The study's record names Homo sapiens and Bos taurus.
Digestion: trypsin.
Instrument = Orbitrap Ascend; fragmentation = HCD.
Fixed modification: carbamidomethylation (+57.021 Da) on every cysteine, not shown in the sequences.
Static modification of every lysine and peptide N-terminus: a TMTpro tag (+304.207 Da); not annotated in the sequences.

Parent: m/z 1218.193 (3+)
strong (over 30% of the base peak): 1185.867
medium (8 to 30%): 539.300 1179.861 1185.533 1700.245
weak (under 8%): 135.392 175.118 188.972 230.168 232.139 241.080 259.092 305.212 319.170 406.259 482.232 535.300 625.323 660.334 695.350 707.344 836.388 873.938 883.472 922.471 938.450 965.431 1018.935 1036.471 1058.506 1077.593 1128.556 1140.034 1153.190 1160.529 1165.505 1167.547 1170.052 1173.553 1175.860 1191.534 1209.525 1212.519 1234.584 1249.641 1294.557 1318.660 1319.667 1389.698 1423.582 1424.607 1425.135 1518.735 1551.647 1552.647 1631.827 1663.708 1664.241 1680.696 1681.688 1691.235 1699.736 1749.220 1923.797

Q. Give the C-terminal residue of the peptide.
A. Arginine, symbol R.

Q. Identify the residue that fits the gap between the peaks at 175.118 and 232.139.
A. The spacing comes out at 57.021. That corresponds to glycine (G), residue mass 57.021.

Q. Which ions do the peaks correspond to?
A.
175.118: y1 +R
232.139: y2 +G
319.170: y3 +S
482.232: y4 +Y
1077.593: y6 +YK
539.300: y6 2+
1249.641: y8 +GD
625.323: y8 2+
406.259: b1 +T
535.300: b2 +E
707.344: b4 +GD
836.388: b5 +E
965.431: b6 +E
1036.471: b7 +A
1165.505: b8 +E
1294.557: b9 +E
1423.582: b10 +E
1551.647: b11 +Q
1680.696: b12 +E
1318.660: y9-H3PO4
1389.698: y10-H3PO4
695.350: y10-H3PO4 2+
1518.735: y11-H3PO4
1631.827: y12-H3PO4
1185.533: prec-H3PO4 3+
1212.519: prec-NH3 3+
305.212: whole tag
1185.867: prec-H3PO4 3+ 13C
1319.667: y9-H3PO4 13C
1552.647: b11 13C
1681.688: b12 13C

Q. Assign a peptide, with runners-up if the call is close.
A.
1. TEGDEEAEEEQEENLEAS(+79.97)GDYKYSGR, 99%

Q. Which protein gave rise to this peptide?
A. X-ray repair cross-complementing protein 6 (XRCC6, P12956, Homo sapiens), residues 10 to 35.